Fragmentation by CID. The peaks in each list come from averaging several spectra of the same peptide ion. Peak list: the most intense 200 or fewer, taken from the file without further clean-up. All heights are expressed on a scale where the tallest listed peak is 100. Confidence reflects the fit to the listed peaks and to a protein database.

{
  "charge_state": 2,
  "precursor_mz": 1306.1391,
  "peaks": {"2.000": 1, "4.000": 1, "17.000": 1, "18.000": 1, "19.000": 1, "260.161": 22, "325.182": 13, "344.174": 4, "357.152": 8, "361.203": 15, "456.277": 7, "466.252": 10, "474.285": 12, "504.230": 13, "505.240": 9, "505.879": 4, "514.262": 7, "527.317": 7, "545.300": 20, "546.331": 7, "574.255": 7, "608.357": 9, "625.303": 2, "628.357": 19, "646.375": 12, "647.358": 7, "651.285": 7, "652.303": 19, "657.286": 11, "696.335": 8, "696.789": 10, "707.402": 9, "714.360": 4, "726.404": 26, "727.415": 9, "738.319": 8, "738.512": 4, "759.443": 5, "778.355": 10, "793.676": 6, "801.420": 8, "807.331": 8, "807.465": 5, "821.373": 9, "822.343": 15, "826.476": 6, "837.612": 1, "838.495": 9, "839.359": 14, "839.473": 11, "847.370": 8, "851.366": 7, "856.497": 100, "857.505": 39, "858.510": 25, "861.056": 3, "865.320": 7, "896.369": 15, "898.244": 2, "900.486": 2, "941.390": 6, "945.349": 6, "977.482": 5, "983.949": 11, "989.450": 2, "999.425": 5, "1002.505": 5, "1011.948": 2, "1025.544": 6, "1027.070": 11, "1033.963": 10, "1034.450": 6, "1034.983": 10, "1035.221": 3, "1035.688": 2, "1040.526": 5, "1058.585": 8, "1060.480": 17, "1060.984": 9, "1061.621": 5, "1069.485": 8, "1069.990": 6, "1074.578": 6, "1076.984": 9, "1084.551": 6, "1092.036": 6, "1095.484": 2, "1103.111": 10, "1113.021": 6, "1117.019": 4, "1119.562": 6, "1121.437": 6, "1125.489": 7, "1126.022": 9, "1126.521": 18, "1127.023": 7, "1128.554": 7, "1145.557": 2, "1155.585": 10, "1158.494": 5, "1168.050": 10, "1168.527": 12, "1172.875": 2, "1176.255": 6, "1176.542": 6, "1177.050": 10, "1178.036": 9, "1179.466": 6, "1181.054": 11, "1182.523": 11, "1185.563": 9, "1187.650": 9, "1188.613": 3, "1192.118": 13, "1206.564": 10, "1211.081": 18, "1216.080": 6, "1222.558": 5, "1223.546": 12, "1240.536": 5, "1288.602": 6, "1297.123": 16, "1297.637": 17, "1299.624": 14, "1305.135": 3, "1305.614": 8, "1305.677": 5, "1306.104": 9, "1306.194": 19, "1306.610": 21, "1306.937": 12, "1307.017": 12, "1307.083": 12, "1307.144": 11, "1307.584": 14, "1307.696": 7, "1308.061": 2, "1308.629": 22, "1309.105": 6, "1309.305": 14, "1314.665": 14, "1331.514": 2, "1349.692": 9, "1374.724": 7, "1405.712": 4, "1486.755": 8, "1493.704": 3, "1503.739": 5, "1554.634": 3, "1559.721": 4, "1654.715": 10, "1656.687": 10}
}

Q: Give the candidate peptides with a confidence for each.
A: PAGMFFSTGTQGGGQETTPLTAITQL
Confidence in the match: 0.99

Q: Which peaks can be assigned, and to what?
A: 260.161 y(2), 361.203 y(3), 474.285 y(4), 646.375 y(6), 759.443 y(7), 856.497 y(8), 1058.585 y(10), 1187.650 y(11), 1486.755 y(15), 357.152 b(4), 504.230 b(5), 651.285 b(6), 738.319 b(7), 839.359 b(8), 896.369 b(9), 1125.489 b(11), 1182.523 b(12), 1654.715 b(17), 344.174 y(3)-NH3, 456.277 y(4)-H2O, 527.317 y(5)-H2O, 628.357 y(6)-H2O, 838.495 y(8)-H2O, 839.473 y(8)-NH3, 821.373 b(8)-H2O, 1222.558 b(13)-NH3, 1297.123 precursor-H2O++, 1306.104 precursor++, 505.240 b(5) iso1, 857.505 y(8) iso1, 858.510 y(8) iso2, 1297.637 precursor-H2O++ iso1, 1306.610 precursor++ iso1